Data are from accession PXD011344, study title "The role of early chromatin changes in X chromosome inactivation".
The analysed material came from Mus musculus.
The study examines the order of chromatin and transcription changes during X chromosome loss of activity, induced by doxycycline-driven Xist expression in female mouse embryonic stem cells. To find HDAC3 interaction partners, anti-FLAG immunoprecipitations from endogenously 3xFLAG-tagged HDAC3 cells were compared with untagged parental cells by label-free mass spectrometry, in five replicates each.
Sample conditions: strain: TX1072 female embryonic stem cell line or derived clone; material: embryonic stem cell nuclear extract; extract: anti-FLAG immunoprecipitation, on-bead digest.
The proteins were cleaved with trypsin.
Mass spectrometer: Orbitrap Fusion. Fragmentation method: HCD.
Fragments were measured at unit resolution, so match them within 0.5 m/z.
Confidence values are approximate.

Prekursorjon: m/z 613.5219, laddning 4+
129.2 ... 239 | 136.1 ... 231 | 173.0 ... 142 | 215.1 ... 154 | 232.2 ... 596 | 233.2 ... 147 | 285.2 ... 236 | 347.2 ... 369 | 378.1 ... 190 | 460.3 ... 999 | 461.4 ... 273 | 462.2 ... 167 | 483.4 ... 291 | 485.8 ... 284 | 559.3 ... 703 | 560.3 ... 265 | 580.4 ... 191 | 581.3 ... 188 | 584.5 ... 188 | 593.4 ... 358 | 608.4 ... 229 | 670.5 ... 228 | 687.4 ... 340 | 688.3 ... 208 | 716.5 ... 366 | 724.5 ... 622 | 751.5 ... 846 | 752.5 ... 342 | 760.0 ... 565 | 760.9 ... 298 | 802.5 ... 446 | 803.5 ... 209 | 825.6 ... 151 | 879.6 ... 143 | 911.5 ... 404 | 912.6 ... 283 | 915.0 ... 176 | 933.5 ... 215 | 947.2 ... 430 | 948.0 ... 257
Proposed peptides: {"FHDKRDAEDAM[+15.9949]DAMDGAVLDGR": "highly likely, 85%", "FHDKRDAEDAMDAM[+15.9949]DGAVLDGR": "less likely, 10%"}
Positional isomers that this scan does not fully resolve.
Modifications: oxidation on M11
Theoretical neutral mass: 2450.0591 Da
Bond coverage: 11 of 21
Organism: Mus musculus
Neutral mass: 2450.058 Da
Stretches of unproven order: F1-H2, D3-A10, M11-D12, G21-R22
Peaks accounted for (first sequence): 215.1 is y2-NH3, 232.2 is y2, 285.2 is b2, 347.2 is y3, 460.3 is y4, 461.4 is y4 13C, 483.4 is b12+++, 559.3 is y5, 593.4 is b10++, 687.4 is y7, 724.5 is b12++, 760.0 is b13++, 802.5 is y8, 803.5 is y8 13C, 825.6 is b14++, 911.5 is b16++, 933.5 is y9, 947.2 is b17++